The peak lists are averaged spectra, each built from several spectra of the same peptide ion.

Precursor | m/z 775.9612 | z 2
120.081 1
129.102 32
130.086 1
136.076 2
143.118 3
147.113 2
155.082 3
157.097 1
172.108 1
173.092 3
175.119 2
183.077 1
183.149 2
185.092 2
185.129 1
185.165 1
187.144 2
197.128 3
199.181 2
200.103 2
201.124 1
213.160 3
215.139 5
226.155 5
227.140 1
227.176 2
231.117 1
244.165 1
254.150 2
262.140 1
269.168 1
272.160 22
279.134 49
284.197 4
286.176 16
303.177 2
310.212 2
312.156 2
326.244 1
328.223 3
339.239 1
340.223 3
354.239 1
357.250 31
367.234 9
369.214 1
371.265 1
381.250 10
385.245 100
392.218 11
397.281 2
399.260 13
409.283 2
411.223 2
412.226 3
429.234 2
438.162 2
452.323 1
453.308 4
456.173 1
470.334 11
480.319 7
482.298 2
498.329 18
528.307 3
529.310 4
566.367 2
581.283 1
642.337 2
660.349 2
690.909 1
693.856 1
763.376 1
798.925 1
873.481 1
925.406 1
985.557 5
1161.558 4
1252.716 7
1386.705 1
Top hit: GLKPGIPLTEVAIDK
Assignment confidence: probable, 90%
Mods: none; Molecular formula: C71H123N17O21; Calculated monoisotopic mass: 1549.9079 Da; Residues whose order the peaks leave open: G1-L2, P4-I6, P7-I13
Peaks accounted for: y1 147.113, y2 262.140, y9 985.557, y12 1252.716, y13 2+ 690.909, b6 566.367, y1-H2O 129.102, y1-NH3 130.086, y4-NH3 429.234, y5-NH3 528.307, a2 143.118

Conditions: The sample was sourced from Escherichia coli. Fragmentation was done with HCD.